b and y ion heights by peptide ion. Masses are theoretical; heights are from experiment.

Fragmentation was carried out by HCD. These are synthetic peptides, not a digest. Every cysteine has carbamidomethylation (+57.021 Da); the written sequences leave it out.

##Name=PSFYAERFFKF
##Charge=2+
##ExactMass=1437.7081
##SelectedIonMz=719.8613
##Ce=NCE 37
m/z 166.086, height 19.8, annotation y1
m/z 185.092, height 88.2, annotation b2
m/z 294.181, height 78.1, annotation y2
m/z 332.160, height 30.2, annotation b3
m/z 426.206, height 6.0, annotation b7++
m/z 441.250, height 4.9, annotation y3
m/z 495.224, height 7.3, annotation b4
m/z 554.285, height 8.3, annotation y8++
m/z 566.261, height 2.5, annotation b5
m/z 588.318, height 7.5, annotation y4
m/z 744.419, height 28.8, annotation y5
m/z 851.405, height 22.1, annotation b7
m/z 873.462, height 30.9, annotation y6
m/z 944.499, height 86.3, annotation y7
m/z 998.473, height 6.1, annotation b8
m/z 1107.562, height 100.0, annotation y8
m/z 1145.542, height 8.9, annotation b9
m/z 1254.631, height 61.8, annotation y9
m/z 1273.636, height 2.9, annotation b10
m/z 1341.663, height 92.0, annotation y10
$$$$

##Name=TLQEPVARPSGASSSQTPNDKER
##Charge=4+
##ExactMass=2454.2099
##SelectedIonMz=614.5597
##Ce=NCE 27
m/z 175.119, height 1.4, annotation y1
m/z 215.139, height 25.5, annotation b2
m/z 216.632, height 1.0, annotation y3++
m/z 304.162, height 0.4, annotation y2
m/z 343.198, height 9.5, annotation b3
m/z 379.693, height 7.2, annotation y6++
m/z 416.865, height 0.2, annotation y11+++
m/z 430.217, height 3.0, annotation y7++
m/z 432.257, height 2.0, annotation y3
m/z 448.253, height 0.7, annotation b8++
m/z 472.240, height 7.9, annotation b4
m/z 494.246, height 0.4, annotation y8++
m/z 520.913, height 0.7, annotation y15+++
m/z 537.762, height 1.8, annotation y9++
m/z 547.283, height 0.4, annotation y4
m/z 572.947, height 2.4, annotation y16+++
m/z 581.278, height 1.4, annotation y10++
m/z 596.626, height 4.1, annotation y17+++
m/z 624.794, height 1.2, annotation y11++
m/z 629.649, height 2.6, annotation y18+++
m/z 660.313, height 0.4, annotation y12++
m/z 661.326, height 0.9, annotation y5
m/z 662.000, height 100.0, annotation y19+++
m/z 688.824, height 0.5, annotation y13++
m/z 705.014, height 39.3, annotation y20+++
m/z 732.340, height 0.5, annotation y14++
m/z 734.873, height 0.4, annotation b15++
m/z 747.700, height 66.3, annotation y21+++
m/z 758.379, height 11.7, annotation y6
m/z 780.866, height 2.0, annotation y15++
m/z 785.395, height 1.8, annotation y22+++
m/z 859.427, height 2.7, annotation y7
m/z 894.435, height 0.6, annotation y17++
m/z 943.969, height 0.4, annotation y18++
m/z 987.485, height 0.4, annotation y8
m/z 992.496, height 9.2, annotation y19++
m/z 1057.017, height 0.3, annotation y20++
m/z 1074.517, height 0.4, annotation y9
m/z 1161.549, height 0.2, annotation y10
$$$$

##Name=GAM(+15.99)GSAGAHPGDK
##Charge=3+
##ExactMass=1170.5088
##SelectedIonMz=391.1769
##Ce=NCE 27
m/z 129.066, height 29.3, annotation b2
m/z 147.113, height 17.9, annotation y1
m/z 208.611, height 9.7, annotation y4++
m/z 262.140, height 5.5, annotation y2
m/z 276.101, height 9.3, annotation b3
m/z 277.140, height 8.1, annotation y5++
m/z 312.659, height 3.6, annotation y6++
m/z 319.161, height 10.7, annotation y3
m/z 341.169, height 27.0, annotation y7++
m/z 376.688, height 35.2, annotation y8++
m/z 416.214, height 100.0, annotation y4
m/z 420.204, height 19.3, annotation y9++
m/z 427.185, height 6.0, annotation b10++
m/z 448.715, height 49.0, annotation y10++
m/z 522.232, height 19.7, annotation y11++
m/z 553.273, height 13.2, annotation y5
m/z 624.310, height 8.7, annotation y6
m/z 681.331, height 36.0, annotation y7
m/z 752.369, height 26.6, annotation y8
m/z 839.401, height 6.0, annotation y9
m/z 896.422, height 7.5, annotation y10
$$$$

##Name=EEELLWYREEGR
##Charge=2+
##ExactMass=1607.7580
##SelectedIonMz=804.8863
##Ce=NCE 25
m/z 175.119, height 11.5, annotation y1
m/z 232.140, height 100.0, annotation y2
m/z 259.092, height 5.7, annotation b2
m/z 361.183, height 33.9, annotation y3
m/z 388.135, height 17.5, annotation b3
m/z 490.226, height 12.0, annotation y4
m/z 498.238, height 6.9, annotation y7++
m/z 501.219, height 14.3, annotation b4
m/z 554.780, height 6.2, annotation y8++
m/z 611.322, height 67.7, annotation y9++
m/z 614.303, height 12.0, annotation b5
m/z 646.327, height 3.2, annotation y5
m/z 675.844, height 76.2, annotation y10++
m/z 740.365, height 63.4, annotation y11++
m/z 800.383, height 7.1, annotation b6
m/z 809.390, height 5.4, annotation y6
m/z 995.469, height 6.1, annotation y7
m/z 1119.547, height 2.8, annotation b8
m/z 1248.589, height 17.7, annotation b9
m/z 1377.632, height 62.4, annotation b10
m/z 1434.654, height 7.2, annotation b11
$$$$

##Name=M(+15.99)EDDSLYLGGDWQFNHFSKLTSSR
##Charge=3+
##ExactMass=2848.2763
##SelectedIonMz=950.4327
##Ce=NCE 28
m/z 175.119, height 5.0, annotation y1
m/z 262.151, height 3.9, annotation y2
m/z 277.085, height 23.4, annotation b2
m/z 349.183, height 6.1, annotation y3
m/z 392.112, height 15.5, annotation b3
m/z 450.231, height 14.6, annotation y4
m/z 463.259, height 2.0, annotation y8++
m/z 507.139, height 18.7, annotation b4
m/z 531.788, height 4.1, annotation y9++
m/z 563.315, height 10.8, annotation y5
m/z 588.810, height 4.3, annotation y10++
m/z 594.171, height 12.9, annotation b5
m/z 662.344, height 7.2, annotation y11++
m/z 691.410, height 6.1, annotation y6
m/z 707.255, height 8.5, annotation b6
m/z 726.373, height 5.9, annotation y12++
m/z 778.442, height 16.6, annotation y7
m/z 819.413, height 38.4, annotation y13++
m/z 870.319, height 7.6, annotation b7
m/z 876.926, height 5.5, annotation y14++
m/z 905.437, height 23.2, annotation y15++
m/z 925.510, height 21.2, annotation y8
m/z 933.948, height 100.0, annotation y16++
m/z 990.490, height 69.8, annotation y17++
m/z 1062.569, height 13.1, annotation y9
m/z 1072.021, height 77.2, annotation y18++
m/z 1128.563, height 18.3, annotation y19++
m/z 1172.079, height 16.9, annotation y20++
m/z 1176.612, height 10.5, annotation y10
m/z 1229.593, height 12.8, annotation y21++
m/z 1287.106, height 14.1, annotation y22++
m/z 1323.680, height 13.2, annotation y11
m/z 1451.739, height 4.1, annotation y12
$$$$

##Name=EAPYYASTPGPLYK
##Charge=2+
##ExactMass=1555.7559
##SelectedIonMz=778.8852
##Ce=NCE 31
m/z 147.113, height 6.1, annotation y1
m/z 201.087, height 6.5, annotation b2
m/z 298.140, height 4.6, annotation b3
m/z 310.176, height 12.4, annotation y2
m/z 461.203, height 2.3, annotation b4
m/z 520.313, height 12.7, annotation y4
m/z 577.334, height 7.5, annotation y5
m/z 674.387, height 100.0, annotation y6
m/z 678.845, height 22.0, annotation y12++
m/z 695.304, height 1.8, annotation b6
m/z 775.435, height 17.5, annotation y7
m/z 862.467, height 36.3, annotation y8
m/z 933.504, height 58.2, annotation y9
m/z 1096.567, height 63.7, annotation y10
m/z 1259.631, height 16.8, annotation y11
m/z 1356.683, height 7.5, annotation y12
$$$$

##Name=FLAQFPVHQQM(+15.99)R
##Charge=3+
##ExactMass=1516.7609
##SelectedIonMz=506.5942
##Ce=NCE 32
m/z 175.119, height 8.8, annotation y1
m/z 261.160, height 56.6, annotation b2
m/z 322.154, height 2.7, annotation y2
m/z 332.197, height 4.3, annotation b3
m/z 358.169, height 32.1, annotation y5++
m/z 407.703, height 7.6, annotation y6++
m/z 450.213, height 8.8, annotation y3
m/z 456.229, height 100.0, annotation y7++
m/z 460.255, height 3.6, annotation b4
m/z 529.764, height 90.3, annotation y8++
m/z 578.271, height 25.5, annotation y4
m/z 593.793, height 10.1, annotation y9++
m/z 629.311, height 93.4, annotation y10++
m/z 685.854, height 15.4, annotation y11++
m/z 715.330, height 36.4, annotation y5
m/z 814.399, height 11.3, annotation y6
m/z 911.452, height 83.3, annotation y7
m/z 1058.520, height 19.0, annotation y8
$$$$

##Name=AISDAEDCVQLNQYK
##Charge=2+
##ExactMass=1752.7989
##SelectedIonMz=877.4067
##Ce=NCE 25
m/z 147.113, height 21.8, annotation y1
m/z 185.128, height 50.3, annotation b2
m/z 272.160, height 17.3, annotation b3
m/z 310.176, height 39.1, annotation y2
m/z 387.187, height 17.2, annotation b4
m/z 438.235, height 27.1, annotation y3
m/z 458.225, height 24.3, annotation b5
m/z 552.278, height 75.2, annotation y4
m/z 587.267, height 21.1, annotation b6
m/z 665.362, height 66.2, annotation y5
m/z 684.317, height 16.0, annotation y11++
m/z 702.294, height 8.7, annotation b7
m/z 785.346, height 29.8, annotation y13++
m/z 793.420, height 96.3, annotation y6
m/z 862.325, height 12.3, annotation b8
m/z 892.489, height 47.9, annotation y7
m/z 961.393, height 11.8, annotation b9
m/z 1052.519, height 69.9, annotation y8
m/z 1089.452, height 20.8, annotation b10
m/z 1167.546, height 100.0, annotation y9
m/z 1202.536, height 13.5, annotation b11
m/z 1296.589, height 69.0, annotation y10
m/z 1367.626, height 33.9, annotation y11
m/z 1482.653, height 18.1, annotation y12
m/z 1569.685, height 53.6, annotation y13
$$$$

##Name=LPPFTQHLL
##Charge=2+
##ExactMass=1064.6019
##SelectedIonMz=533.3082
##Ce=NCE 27
m/z 132.102, height 4.0, annotation y1
m/z 211.144, height 26.9, annotation b2
m/z 245.186, height 3.9, annotation y2
m/z 308.197, height 0.7, annotation b3
m/z 382.245, height 5.1, annotation y3
m/z 411.219, height 15.8, annotation b7++
m/z 428.240, height 13.5, annotation y7++
m/z 467.761, height 5.1, annotation b8++
m/z 476.766, height 100.0, annotation y8++
m/z 510.303, height 1.1, annotation y4
m/z 684.372, height 0.8, annotation b6
m/z 758.420, height 3.9, annotation y6
m/z 821.430, height 4.6, annotation b7
m/z 855.472, height 87.6, annotation y7
m/z 934.515, height 1.4, annotation b8
m/z 952.525, height 4.7, annotation y8
$$$$